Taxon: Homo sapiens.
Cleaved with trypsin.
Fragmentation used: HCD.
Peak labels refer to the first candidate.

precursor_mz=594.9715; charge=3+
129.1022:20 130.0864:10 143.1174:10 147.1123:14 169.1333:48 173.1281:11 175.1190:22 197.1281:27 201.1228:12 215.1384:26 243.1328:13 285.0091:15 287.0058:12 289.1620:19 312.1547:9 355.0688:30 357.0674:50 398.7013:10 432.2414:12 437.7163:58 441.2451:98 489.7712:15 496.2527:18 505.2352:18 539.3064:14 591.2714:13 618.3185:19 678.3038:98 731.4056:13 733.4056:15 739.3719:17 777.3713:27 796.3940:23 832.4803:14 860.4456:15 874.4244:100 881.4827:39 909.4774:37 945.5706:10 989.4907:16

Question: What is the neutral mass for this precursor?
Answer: Using (m/z − 1.00728) × 3, the mass is 1781.893 Da.

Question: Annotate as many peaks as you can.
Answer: 175.1190 is y1, 591.2714 is y5, 678.3038 is y6, 777.3713 is y7, 874.4244 is y8, 437.7163 is y8++, 496.2527 is b4, 739.3719 is b6, 796.3940 is b7, 398.7013 is b7++, 909.4774 is b8, 881.4827 is a8, 169.1333 is internal PV-CO, 197.1281 is internal PV

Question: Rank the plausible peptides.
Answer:
  [-17.0265]-QRLDKDGIPVSSEAER	99%

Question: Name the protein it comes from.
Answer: Endoplasmic reticulum-Golgi intermediate compartment protein 3 (ERGIC3, Q9Y282), residues 106 to 121.

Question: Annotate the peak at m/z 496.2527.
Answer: The peak at m/z 496.2527 comes from b4, that is, the first 4 residues (QRLD), charge 1+.

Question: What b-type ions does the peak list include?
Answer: b4, b6, b7 and b8.